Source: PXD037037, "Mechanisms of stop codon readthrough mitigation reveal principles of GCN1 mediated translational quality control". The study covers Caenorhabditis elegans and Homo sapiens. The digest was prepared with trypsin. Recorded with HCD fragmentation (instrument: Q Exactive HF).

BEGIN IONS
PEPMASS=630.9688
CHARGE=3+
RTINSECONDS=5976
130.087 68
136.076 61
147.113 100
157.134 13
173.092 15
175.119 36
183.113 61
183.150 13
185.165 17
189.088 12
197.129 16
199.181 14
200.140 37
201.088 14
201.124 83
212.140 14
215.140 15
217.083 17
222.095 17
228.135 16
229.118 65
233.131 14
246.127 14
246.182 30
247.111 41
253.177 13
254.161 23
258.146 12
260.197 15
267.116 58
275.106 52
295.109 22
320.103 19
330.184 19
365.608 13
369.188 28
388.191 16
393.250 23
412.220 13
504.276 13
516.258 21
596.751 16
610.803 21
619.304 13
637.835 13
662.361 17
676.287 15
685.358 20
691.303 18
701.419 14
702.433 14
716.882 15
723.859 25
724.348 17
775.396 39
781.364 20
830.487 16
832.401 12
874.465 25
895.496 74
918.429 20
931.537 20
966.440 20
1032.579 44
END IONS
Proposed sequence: LDTN(deam)GDNQHPIYEFVK
Match probability: 85%
Could also be: none in contention
Modifications: deamidation on N4; Molecular formula: C84H123N21O29; Monoisotopic mass: 1889.8796 Da; Intensity explained: 36%; Bond coverage: 9 of 15; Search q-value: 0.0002; Taxon: Caenorhabditis elegans
What each peak is: y1-NH3 at 130.087; immonium Y at 136.076; y1 at 147.113; y3++ at 197.129; a2 at 201.124; b2 at 229.118; y2 at 246.182; y3 at 393.250; y10++ at 637.835; y5 at 685.358; y12++ at 723.859; y13++ at 781.364; y7 at 895.496